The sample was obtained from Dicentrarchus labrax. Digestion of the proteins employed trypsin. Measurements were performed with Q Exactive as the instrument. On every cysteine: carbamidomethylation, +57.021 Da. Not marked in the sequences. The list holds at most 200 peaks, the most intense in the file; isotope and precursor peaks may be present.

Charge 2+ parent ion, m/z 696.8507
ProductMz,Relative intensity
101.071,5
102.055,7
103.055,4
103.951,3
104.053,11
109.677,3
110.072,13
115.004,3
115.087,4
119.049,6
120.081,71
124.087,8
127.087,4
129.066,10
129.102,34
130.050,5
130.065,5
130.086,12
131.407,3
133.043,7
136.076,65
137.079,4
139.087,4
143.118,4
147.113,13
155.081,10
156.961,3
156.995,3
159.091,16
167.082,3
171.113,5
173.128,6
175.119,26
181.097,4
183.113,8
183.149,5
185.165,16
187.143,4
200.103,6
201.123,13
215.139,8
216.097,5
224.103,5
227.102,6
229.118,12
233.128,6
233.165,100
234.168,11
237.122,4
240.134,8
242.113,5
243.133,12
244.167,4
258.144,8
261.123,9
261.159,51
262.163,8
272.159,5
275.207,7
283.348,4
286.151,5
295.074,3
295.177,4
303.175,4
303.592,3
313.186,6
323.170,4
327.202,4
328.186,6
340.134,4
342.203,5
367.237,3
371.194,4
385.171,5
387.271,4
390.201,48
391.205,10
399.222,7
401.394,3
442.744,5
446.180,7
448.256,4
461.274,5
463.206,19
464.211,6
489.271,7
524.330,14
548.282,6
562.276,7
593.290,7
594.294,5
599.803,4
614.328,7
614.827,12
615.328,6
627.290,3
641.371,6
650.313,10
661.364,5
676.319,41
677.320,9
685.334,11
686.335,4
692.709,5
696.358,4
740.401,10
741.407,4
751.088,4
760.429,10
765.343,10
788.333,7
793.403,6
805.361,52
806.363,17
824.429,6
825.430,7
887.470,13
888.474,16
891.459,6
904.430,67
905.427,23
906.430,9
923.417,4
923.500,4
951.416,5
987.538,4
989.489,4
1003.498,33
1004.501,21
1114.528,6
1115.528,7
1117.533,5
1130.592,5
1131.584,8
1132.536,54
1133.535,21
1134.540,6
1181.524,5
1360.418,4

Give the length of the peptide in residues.
11 residues in total.

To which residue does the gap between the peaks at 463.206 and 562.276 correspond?
The two peaks differ by 99.070; this matches valine (V), residue mass 99.068.

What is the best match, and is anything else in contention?
FIEVVENVCQR (secure, 99%)

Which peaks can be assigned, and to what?
- 233.165: a2
- 120.081: immonium F
- 904.430: y7
- 1132.536: y9
- 805.361: y6
- 261.159: b2
- 390.201: b3
- 676.319: y5
- 1003.498: y8
- 175.119: y1
- 905.427: y7 isotope
- 1133.535: y9 isotope
- 1004.501: y8 isotope
- 463.206: y3
- 806.363: y6 isotope
- 201.123: internal EV-CO
- 243.133: internal IE
- 229.118: internal EV
- 234.168: a2 isotope
- 391.205: b3 isotope
- 677.320: y5 isotope
- 906.430: y7 2nd isotope
- 262.163: b2 isotope
- 215.139: internal IE-CO
- 446.180: y3-NH3
- 489.271: b4
- 102.055: immonium E
- 133.043: immonium C(cam)
- 562.276: y4
- 1115.528: y9-H2O isotope
- 788.333: y6-NH3
- 1134.540: y9 2nd isotope
- 328.186: internal EVV
- 1114.528: y9-H2O
- 464.211: y3 isotope
- 101.071: immonium Q
- 286.151: y2-NH3
- 342.203: internal IEV
- 461.274: a4
- 303.175: y2

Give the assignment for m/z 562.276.
The peak at m/z 562.276 is the ion y4, which here means the last 4 residues (VCQR), charge 1+.

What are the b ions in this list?
b2, b3 and b4.

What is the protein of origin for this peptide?
Protein canopy homolog 3 (cnpy3, A0A8P4GFC1), residues 82 to 92.

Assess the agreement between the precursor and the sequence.
Compared with the calculated m/z (696.8506), the error amounts to +0.1 ppm.